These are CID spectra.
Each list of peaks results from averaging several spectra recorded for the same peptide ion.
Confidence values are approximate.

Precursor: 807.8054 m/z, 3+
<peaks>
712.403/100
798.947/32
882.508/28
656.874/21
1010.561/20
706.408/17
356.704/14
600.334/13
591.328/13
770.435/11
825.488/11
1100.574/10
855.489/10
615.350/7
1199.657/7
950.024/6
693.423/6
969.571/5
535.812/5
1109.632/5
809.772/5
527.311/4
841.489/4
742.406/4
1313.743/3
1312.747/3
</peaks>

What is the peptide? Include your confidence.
{"RIPGVGLLYTELVQGIPPVFPR": "99%"}

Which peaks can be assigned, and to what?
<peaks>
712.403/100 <y6>
798.947/32 <b15++>
882.508/28 <y8>
656.874/21 <b12++>
1010.561/20 <y9>
706.408/17 <b13++>
356.704/14 <y6++>
600.334/13 <b11++>
591.328/13 <b11-H2O++>
770.435/11 <b14++>
825.488/11 <y7>
1100.574/10 <?>
855.489/10 <b16++>
615.350/7 <y5>
1199.657/7 <b11>
950.024/6 <y17++>
693.423/6 <b7>
969.571/5 <b9>
535.812/5 <b10++>
1109.632/5 <y10>
809.772/5 <?>
527.311/4 <?>
841.489/4 <?>
742.406/4 <?>
1313.743/3 <b12 iso1>
1312.747/3 <b12>
</peaks>

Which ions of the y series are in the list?
y5, y6, y7, y8, y9, y10 and y17.

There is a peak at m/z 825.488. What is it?
That peak, m/z 825.488, is y7: the last 7 residues (IPPVFPR), charge 1+.

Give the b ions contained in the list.
b7, b9, b10, b11, b12, b13, b14, b15 and b16.

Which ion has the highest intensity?
At m/z 712.403: y6, corresponding to the last 6 residues (PPVFPR), charge 1+.